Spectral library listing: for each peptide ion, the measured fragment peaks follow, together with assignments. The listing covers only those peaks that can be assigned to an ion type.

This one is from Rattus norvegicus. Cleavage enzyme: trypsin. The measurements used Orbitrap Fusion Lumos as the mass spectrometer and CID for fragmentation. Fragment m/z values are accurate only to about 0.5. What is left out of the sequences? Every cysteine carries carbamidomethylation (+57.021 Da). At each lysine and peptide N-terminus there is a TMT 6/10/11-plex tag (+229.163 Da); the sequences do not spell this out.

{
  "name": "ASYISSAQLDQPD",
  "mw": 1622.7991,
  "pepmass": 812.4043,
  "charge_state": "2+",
  "ions": [[231.12, 6, "y2"], [359.14, 4, "y3"], [474.13, 4, "y4"], [587.24, 9, "y5"], [664.39, 10, "b4"], [715.30, 9, "y6"], [751.53, 5, "b5"], [786.34, 8, "y7"], [803.32, 12, "prec-H2O^2+"], [838.43, 7, "b6"], [909.53, 11, "b7"], [960.37, 7, "y9"], [1037.57, 16, "b8"], [1150.65, 16, "b9"], [1265.59, 13, "b10"], [1393.71, 100, "b11"], [1394.66, 7, "b11 isotope"]]
}
ID confidence: 0.99

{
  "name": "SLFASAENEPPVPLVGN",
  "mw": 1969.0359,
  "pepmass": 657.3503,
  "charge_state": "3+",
  "ions": [[430.36, 3, "b2"], [482.27, 38, "y5-NH3"], [483.22, 3, "y5-NH3 isotope"], [499.25, 45, "y5"], [500.17, 4, "y5 isotope"], [589.83, 66, "b9^2+"], [629.37, 11, "b10-H2O^2+"], [648.47, 32, "b4"], [736.50, 100, "b12^2+"], [792.39, 20, "y8"], [793.42, 3, "y8 isotope"], [806.48, 8, "b6"], [841.45, 21, "b14^2+"], [891.04, 15, "b15^2+"], [935.59, 8, "b7"], [1178.63, 39, "b9"], [1179.66, 8, "b9 isotope"]]
}
ID confidence: 0.99